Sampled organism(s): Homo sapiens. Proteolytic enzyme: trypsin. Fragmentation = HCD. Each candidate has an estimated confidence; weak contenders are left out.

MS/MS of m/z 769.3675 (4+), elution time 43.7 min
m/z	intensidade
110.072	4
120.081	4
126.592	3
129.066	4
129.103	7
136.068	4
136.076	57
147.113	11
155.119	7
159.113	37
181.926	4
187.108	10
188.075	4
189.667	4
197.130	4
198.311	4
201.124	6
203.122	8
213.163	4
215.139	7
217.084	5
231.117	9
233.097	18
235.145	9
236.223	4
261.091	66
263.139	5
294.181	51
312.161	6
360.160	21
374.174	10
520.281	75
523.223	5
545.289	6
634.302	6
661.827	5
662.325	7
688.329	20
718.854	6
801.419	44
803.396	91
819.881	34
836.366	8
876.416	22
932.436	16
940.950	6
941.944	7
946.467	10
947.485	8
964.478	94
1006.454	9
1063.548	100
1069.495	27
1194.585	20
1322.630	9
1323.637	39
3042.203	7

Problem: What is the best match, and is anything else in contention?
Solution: SVESRELYVMEISDNPGVHEPGEPEFK (near certain)

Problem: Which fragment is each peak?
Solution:
y1	147.113
y2	294.181
y4	520.281
y7	803.396
y8	932.436
y9	1069.495
y12	1322.630
y12^2	661.827
y16^2	876.416
y17^2	940.950
y18^2	1006.454
b2	187.108
b6	688.329
b7	801.419
b8	964.478
b9	1063.548
b10	1194.585
b11	1323.637
b11^2	662.325
b12^2	718.854
b14^2	819.881
y1-H2O	129.103
b8-H2O	946.467
a2	159.113
int IS	201.124
int VM-CO	203.122
int ES	217.084
int VM	231.117
int ME-CO	233.097
int YV-CO	235.145
int ME	261.091
int YV	263.139
int VME	360.160
int MEI	374.174
int YVME	523.223
immonium H	110.072
immonium F	120.081
immonium Y	136.076

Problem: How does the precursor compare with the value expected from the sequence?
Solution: We calculate m/z 769.3657, so the error is +2.3 ppm.

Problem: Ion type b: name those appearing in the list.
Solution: b2, b6, b7, b8, b9, b10, b11, b12 and b14.

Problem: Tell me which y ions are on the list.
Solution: y1, y2, y4, y7, y8, y9, y12, y16, y17 and y18.